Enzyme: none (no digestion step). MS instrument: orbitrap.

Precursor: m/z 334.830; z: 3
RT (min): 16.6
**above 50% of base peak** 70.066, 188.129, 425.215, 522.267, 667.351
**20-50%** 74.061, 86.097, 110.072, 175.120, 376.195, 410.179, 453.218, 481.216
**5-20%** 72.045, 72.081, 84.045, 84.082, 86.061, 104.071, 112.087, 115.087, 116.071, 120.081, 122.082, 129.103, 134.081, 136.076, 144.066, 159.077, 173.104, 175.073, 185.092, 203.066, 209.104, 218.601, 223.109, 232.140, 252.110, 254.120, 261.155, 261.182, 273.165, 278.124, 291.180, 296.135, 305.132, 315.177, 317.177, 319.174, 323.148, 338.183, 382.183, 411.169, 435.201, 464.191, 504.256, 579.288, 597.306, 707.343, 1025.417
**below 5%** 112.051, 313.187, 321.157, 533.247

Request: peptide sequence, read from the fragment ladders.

A neutral mass of 1001.468 Da follows from the precursor at m/z 334.830 with charge 3+.

Take water plus a proton (19.018) as the start and read the y series from the C-terminus:
y1 175.120: +156.102 = R
y2 338.183: +163.063 = Y
y3 425.215: +87.032 = S
y4 522.267: +97.052 = P
y6 707.343: +185.076 = a gap consistent with A + N, or G + Q
Spacing between the final y ion and MH+: 295.13 = a stretch that the mass alone does not identify

b ladder, read from the N-terminal end, beginning with a proton (1.007):
b2 159.077: +158.070 = a gap consistent with A + S, or G + T
b3 296.135: +137.058 = H
b4 410.179: +114.044 = N
b5 481.216: +71.037 = A

The steps fix [158.070 Da]HNAPSYR, where a mass stands for residues that they leave open.

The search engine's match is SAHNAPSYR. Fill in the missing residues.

SA accounts for the 158.070 gap (calc. 158.069).
Peptide mass: 1001.468 Da (calculated).

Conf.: 0.99
Peaks accounted for: 70.066: imm(P), 110.072: imm(H), 112.087: imm(R-NH3), 136.076: imm(Y), 159.077: b2, 175.120: y1, 185.092: int(PS), 209.104: int(AH), 252.110: int(HN), 278.124: b3-H2O, 296.135: b3, 321.157: y2-NH3, 323.148: int(AHN), 338.183: y2, 382.183: a4, 410.179: b4, 425.215: y3, 453.218: a5, 464.191: b5-NH3, 481.216: b5, 504.256: y4-H2O, 522.267: y4, 707.343: y6